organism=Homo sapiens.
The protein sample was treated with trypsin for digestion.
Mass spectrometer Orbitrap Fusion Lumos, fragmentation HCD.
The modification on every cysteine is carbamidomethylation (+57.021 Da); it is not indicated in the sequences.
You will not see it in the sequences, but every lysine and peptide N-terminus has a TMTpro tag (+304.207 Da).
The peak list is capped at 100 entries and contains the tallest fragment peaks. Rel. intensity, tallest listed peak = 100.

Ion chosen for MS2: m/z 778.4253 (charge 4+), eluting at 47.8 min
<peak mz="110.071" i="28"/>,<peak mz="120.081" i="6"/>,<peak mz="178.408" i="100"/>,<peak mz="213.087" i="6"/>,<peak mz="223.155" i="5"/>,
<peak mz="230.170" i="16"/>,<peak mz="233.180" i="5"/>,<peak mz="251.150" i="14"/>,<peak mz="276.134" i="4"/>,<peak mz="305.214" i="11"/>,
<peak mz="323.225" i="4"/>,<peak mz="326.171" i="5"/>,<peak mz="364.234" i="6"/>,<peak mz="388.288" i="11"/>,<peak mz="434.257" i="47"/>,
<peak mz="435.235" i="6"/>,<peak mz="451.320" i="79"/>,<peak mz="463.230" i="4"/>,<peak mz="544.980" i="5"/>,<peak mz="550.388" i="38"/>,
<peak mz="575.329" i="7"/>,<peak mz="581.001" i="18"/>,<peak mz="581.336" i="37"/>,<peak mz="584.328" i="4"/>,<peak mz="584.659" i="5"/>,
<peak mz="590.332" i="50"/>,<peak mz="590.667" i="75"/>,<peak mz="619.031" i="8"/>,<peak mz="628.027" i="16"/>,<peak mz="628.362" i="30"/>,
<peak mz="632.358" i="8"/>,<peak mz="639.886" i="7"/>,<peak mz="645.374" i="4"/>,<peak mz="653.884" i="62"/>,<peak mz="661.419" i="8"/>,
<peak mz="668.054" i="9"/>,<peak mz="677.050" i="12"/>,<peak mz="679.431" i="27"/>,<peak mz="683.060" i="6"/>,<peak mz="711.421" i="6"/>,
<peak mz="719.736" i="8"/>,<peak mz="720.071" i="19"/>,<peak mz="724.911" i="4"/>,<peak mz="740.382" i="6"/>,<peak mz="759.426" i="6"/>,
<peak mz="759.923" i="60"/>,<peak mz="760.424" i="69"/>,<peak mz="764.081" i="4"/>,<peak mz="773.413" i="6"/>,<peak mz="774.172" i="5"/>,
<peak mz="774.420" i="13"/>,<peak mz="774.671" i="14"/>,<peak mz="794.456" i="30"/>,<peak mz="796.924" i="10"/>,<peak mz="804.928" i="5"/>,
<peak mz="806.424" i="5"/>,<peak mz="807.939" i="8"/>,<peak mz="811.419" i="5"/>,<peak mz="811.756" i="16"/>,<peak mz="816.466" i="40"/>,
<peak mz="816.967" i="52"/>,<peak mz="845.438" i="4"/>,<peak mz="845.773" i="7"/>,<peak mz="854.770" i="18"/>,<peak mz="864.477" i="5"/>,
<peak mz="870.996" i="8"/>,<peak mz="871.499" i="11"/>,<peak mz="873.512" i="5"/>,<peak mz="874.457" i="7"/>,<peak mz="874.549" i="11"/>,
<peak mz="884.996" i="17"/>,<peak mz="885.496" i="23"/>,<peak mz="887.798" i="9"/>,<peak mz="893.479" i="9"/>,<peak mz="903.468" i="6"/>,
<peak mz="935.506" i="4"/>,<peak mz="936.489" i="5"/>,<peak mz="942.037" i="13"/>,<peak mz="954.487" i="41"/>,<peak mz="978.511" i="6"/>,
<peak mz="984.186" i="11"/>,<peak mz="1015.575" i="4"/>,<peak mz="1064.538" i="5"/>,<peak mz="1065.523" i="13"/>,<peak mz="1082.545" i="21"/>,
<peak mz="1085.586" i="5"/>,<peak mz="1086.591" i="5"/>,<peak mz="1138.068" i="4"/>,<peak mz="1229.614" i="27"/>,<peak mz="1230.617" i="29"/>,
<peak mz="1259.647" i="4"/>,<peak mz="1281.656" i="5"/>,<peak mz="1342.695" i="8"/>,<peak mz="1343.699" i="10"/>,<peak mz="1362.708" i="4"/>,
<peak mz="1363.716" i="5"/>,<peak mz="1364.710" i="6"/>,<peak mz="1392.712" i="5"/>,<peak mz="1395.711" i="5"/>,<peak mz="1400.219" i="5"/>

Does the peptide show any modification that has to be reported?
The answer is no.

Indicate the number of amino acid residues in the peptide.
Its length is 18 residues.

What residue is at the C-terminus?
Lysine, symbol K.

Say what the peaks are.
110.071,H immonium
120.081,F immonium
213.087,PD internal
223.155,LH-CO internal
251.150,LH internal
276.134,FQ internal
305.214,tag ion
326.171,PDL internal
364.234,LHL internal
434.257,b1
451.320,y1
463.230,PDLH internal
550.388,y2
590.332,b10+++
590.667,b10+++ iso1
628.027,b11+++
628.362,b11+++ iso1
632.358,b3
645.374,b6-NH3++
653.884,b6++
661.419,y3-H2O
677.050,b12+++
679.431,y3
719.736,b13+++
720.071,b13+++ iso1
740.382,y9++
759.923,b8++
760.424,b8++ iso1
774.172,prec-NH3++++
774.420,prec-NH3++++ iso1
774.671,prec-NH3++++ iso2
794.456,y4
796.924,y10++
811.419,b15+++
816.466,b9++
816.967,b9++ iso1
845.438,y11-H2O++
873.512,PTQNK internal
874.457,b5
884.996,b10++
885.496,b10++ iso1
954.487,y5
1064.538,y6-H2O
1065.523,y6-NH3
1082.545,y6
1229.614,y7
1230.617,y7 iso1
1342.695,y8
1343.699,y8 iso1

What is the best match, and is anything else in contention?
- EPTQNKPDLHLFQCDEVK 99%

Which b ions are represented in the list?
b1, b3, b5, b6, b8, b9, b10, b11, b12, b13 and b15.